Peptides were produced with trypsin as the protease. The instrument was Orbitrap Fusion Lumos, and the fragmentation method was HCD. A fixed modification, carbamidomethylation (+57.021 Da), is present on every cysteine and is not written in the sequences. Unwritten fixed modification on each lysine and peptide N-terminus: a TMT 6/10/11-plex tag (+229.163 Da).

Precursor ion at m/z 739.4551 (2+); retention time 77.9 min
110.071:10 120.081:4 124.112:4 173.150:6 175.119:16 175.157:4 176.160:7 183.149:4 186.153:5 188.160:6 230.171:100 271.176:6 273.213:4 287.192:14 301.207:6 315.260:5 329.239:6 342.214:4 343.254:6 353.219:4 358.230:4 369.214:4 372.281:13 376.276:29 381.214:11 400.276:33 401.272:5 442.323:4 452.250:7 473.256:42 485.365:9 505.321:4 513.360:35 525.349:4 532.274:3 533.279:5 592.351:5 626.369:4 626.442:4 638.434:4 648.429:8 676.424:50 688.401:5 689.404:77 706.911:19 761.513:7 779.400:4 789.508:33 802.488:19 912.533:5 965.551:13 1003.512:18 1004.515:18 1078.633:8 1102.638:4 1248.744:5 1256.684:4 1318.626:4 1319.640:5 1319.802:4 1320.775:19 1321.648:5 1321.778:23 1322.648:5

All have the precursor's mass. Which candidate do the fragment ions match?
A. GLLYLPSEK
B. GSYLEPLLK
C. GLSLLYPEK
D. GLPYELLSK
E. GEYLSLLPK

Candidate A, GLLYLPSEK.

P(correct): 99%
Annotated peaks: 376.276 is y_1 +K; 505.321 is y_2 +E; 592.351 is y_3 +S; 689.404 is y_4 +P; 802.488 is y_5 +L; 965.551 is y_6 +Y; 1078.633 is y_7 +L; 287.192 is b_1 +G; 400.276 is b_2 +L; 513.360 is b_3 +L; 676.424 is b_4 +Y; 789.508 is b_5 +L; 1102.638 is b_8 +PSE; 372.281 is a_2; 485.365 is a_3; 648.429 is a_4; 761.513 is a_5; 230.171 is tag ion; 401.272 is b_2 iso1